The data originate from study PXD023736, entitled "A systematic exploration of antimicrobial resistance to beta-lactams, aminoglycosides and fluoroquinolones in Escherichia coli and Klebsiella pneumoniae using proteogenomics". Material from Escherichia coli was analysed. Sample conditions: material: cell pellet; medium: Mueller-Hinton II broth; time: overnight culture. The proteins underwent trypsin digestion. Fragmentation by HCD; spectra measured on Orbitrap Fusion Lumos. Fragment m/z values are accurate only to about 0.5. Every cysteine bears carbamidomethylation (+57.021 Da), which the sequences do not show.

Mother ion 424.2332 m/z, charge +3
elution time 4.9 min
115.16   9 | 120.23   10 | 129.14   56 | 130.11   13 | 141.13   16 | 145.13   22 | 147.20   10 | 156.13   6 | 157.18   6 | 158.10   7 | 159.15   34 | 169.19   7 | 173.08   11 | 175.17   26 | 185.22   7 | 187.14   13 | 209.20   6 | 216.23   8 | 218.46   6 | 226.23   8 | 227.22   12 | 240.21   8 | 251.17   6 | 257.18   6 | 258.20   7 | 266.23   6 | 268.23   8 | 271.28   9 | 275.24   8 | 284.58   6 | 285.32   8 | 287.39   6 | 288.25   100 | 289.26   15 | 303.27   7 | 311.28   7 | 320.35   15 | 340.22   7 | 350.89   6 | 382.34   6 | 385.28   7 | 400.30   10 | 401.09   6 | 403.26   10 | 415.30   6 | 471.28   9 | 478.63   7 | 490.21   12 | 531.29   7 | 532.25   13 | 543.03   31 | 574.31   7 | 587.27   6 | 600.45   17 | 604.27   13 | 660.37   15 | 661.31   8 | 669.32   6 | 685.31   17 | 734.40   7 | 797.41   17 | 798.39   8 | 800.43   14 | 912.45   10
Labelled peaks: 175.17 y1 +R, 288.25 y2 +L, 403.26 y3 +D, 490.21 y4 +S, 604.27 y5 +N, 800.43 y7 +PV, 543.03 y9^2 +KR, 600.45 y10^2 +D, 187.14 b2 +AD, 471.28 b4 +KR, 157.18 y1-18, 271.28 y2-17, 385.28 y3-18, 587.27 y5-17, 159.15 a2
Possible identities:
1. ADKRPVNSDLR: 99%
Theoretical neutral mass: 1269.6789 Da; Precursor error: -0.9 ppm; Bonds covered: 8 of 10; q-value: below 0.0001; Protein: Replicative DNA helicase DnaB (dnaB, Q8X5V3)